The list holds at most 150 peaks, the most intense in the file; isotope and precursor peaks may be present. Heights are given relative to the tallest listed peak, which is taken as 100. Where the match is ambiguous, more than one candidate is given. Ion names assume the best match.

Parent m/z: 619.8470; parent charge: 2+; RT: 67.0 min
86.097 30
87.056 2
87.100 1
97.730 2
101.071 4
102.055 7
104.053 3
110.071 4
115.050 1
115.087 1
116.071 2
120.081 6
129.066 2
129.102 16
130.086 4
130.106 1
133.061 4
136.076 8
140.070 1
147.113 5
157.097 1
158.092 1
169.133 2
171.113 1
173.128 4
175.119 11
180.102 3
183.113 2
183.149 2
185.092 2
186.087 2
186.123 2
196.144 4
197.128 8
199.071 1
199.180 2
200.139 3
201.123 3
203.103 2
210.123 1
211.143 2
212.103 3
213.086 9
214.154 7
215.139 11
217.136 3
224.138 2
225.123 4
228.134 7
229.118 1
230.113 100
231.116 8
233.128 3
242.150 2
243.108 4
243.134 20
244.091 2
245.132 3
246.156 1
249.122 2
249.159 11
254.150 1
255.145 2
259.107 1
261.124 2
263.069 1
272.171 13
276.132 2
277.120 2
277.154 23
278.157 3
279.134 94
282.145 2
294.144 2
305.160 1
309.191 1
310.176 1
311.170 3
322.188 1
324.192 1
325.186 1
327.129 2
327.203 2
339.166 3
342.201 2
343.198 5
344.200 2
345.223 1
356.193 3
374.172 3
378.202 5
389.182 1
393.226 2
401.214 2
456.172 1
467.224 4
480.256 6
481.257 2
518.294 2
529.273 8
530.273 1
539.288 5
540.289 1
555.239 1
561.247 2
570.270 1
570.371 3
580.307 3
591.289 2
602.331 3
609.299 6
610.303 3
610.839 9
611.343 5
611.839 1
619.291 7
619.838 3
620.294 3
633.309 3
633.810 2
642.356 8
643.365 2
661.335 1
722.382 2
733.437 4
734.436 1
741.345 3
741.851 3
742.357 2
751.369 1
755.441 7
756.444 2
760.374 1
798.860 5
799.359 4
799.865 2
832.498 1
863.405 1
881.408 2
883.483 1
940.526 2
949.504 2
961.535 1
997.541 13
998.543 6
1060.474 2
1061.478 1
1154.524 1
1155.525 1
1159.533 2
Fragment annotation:
| m/z | ion |
|---|---|
| 175.119 | y1 |
| 272.171 | y2 |
| 401.214 | y3 |
| 529.273 | y4 |
| 642.356 | y5 |
| 755.441 | y6 |
| 940.526 | y8 |
| 997.541 | y9 |
| 242.150 | b2 |
| 356.193 | b4 |
| 158.092 | y1-17 |
| 255.145 | y2-17 |
| 224.138 | b2-18 |
| 225.123 | b2-17 |
| 282.145 | b3-17 |
| 339.166 | b4-17 |
| 467.224 | b5-17 |
| 580.307 | b6-17 |
| 949.504 | b9-18 |
| 101.071 | a1 |
| 214.154 | a2 |
| 610.839 | parent-18(2+) |
| 228.134 | int LGG |
| 243.108 | int GGQ |
| 86.097 | imm. L/I |
| 102.055 | imm. E |
| 87.100 | imm. L/I M+1 |
| 530.273 | y4 M+1 |
| 611.343 | parent-18(2+) M+1 |
| 611.839 | parent-18(2+) M+2 |
| 643.365 | y5 M+1 |
| 756.444 | y6 M+1 |
| 998.543 | y9 M+1 |
Putative peptide: QLGGQLIQEPR
Match probability: 0.99
Competing matches: n/a
Modified residues: none; Molecular formula: C53H91N17O17; Calculated monoisotopic mass: 1237.6779 Da; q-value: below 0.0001; Organism: Mus musculus; Precursor neutral mass: 1237.679 Da; Residues whose order the peaks leave open: Q1-L2
Probable second peptide in the scan: ETENVKSSEEIESAFR [z=3] - y2 322.188, y3 393.226, y4 480.256, y5 609.299, y6 722.382

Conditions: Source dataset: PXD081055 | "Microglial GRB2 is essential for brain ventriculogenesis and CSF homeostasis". This one is from Mus musculus. Recorded for this sample: material: whole brain; genotype: wild type (Grb2 fl/fl control). Proteins were digested with trypsin. Instrument: Q Exactive Plus, HCD.